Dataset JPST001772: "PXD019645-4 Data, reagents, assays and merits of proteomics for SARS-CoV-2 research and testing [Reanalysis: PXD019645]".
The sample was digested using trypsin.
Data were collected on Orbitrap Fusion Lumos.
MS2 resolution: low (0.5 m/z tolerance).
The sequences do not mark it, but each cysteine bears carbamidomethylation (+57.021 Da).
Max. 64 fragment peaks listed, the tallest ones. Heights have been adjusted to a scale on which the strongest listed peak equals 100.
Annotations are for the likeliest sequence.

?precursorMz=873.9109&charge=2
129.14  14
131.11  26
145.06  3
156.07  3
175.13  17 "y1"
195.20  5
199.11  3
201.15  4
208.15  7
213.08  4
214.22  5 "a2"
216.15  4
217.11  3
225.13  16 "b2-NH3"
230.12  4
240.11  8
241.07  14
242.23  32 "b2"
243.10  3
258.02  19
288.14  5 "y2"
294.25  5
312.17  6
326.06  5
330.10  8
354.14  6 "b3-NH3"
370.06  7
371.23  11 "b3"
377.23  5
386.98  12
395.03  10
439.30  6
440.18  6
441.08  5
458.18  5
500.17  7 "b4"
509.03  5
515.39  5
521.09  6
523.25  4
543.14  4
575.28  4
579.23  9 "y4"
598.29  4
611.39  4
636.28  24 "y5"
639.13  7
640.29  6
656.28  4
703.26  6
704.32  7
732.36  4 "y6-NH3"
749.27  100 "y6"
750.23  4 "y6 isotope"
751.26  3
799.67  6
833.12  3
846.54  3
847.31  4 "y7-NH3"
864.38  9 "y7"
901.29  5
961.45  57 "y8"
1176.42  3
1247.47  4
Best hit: IQEEATNPDLGCMIR
Estimated confidence: 0.99
Modified residues: only the fixed ones
Error: -0.2 ppm
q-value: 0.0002
Stretches of unproven order: I1-Q2, A5-N7, C12-M13